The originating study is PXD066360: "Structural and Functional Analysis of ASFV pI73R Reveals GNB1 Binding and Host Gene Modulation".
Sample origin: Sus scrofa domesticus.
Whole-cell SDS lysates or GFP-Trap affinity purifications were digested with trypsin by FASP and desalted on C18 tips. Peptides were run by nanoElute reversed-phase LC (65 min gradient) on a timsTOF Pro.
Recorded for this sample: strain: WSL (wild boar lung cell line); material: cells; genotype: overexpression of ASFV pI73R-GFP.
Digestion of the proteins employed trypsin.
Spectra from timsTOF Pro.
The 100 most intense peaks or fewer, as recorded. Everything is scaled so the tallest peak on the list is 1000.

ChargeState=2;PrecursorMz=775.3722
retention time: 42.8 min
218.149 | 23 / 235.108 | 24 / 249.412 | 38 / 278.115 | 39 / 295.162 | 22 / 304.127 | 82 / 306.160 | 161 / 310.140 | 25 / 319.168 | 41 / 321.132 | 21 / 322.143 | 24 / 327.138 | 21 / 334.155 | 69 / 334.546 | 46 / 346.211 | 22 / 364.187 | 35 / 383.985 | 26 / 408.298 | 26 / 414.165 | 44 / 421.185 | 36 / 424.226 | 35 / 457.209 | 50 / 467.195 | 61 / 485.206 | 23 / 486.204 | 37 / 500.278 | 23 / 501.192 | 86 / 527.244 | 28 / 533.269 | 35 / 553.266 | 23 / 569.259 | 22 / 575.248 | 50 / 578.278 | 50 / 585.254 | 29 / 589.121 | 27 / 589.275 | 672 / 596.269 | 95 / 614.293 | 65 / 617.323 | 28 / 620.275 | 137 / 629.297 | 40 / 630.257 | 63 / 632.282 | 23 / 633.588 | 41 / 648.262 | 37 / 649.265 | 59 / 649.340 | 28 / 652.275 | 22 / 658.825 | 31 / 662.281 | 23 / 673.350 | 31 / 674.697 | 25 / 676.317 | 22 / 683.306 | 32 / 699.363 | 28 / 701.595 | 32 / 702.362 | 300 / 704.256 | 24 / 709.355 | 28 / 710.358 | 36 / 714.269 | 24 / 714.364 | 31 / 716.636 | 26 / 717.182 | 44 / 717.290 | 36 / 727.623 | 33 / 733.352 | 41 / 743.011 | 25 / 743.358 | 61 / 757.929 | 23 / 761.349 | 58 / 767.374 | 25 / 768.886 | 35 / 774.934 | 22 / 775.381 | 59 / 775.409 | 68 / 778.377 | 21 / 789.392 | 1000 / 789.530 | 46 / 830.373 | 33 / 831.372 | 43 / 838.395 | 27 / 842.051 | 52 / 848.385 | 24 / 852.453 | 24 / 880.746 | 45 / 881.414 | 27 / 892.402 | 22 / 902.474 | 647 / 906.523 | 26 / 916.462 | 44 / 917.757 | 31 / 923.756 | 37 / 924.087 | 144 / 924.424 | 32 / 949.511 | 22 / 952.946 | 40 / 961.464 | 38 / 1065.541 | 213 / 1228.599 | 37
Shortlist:
1. FSSYYLSLPADMR [0.99]
Elemental formula: C71H104N16O21S
Monoisotopic mass: 1548.7283 Da
Precursor error: +1.0 ppm
Explained intensity: 57%
Backbone bonds with an ion: 9 of 12
Observed mass: 1548.730 Da
Fragment annotation:
ion	m/z
b2+	235.108
b3-H2O+	304.127
y2+	306.160
b3+	322.143
int(YLS)	364.187
int(SYY)	414.165
y3+	421.185
a4+	457.209
b4-H2O+	467.195
b4+	485.206
y9++	533.269
y5+	589.275
b5-H2O+	630.257
b5+	648.262
y6+	702.362
a6+	733.352
b6+	761.349
y7+	789.392
b7-H2O+	830.373
b7+	848.385
y8+	902.474
b8+	961.464
y9+	1065.541
y10+	1228.599